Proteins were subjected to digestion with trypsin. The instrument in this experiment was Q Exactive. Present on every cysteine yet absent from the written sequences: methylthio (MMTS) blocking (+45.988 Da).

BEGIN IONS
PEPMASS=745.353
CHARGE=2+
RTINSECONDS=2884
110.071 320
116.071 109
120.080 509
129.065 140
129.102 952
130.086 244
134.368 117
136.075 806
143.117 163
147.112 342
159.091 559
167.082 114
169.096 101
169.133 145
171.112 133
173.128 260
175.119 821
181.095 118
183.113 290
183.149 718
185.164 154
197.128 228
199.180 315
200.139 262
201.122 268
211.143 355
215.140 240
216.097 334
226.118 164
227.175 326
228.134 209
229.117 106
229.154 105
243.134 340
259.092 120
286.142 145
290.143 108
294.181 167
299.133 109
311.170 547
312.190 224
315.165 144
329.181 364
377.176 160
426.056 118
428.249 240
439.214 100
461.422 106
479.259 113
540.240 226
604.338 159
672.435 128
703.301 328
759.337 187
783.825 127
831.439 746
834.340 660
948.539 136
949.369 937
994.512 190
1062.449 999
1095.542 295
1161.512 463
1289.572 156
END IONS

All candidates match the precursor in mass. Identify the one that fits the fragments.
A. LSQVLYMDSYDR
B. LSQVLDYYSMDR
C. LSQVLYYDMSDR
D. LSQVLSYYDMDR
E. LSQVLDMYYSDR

E; LSQVLDMYYSDR. Matches among the b and y ions: 10 for A, 10 for B, 10 for C, 9 for D and 13 for E.

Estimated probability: 99%
Assigned peaks:
| m/z | ion |
|---|---|
| 1062.449 | y8 |
| 949.369 | y7 |
| 175.119 | y1 |
| 136.075 | immonium Y |
| 834.340 | y6 |
| 311.170 | b3-H2O |
| 1161.512 | y9 |
| 329.181 | b3 |
| 216.097 | int SQ |
| 703.301 | y5 |
| 183.113 | b2-H2O |
| 201.122 | b2 |
| 200.139 | int QV-CO |
| 173.128 | a2 |
| 428.249 | b4 |
| 540.240 | y4 |
| 228.134 | int QV |
| 377.176 | y3 |
| 1289.572 | y10 |
| 315.165 | int SQV |
| 290.143 | y2 |
| 229.117 | int LD |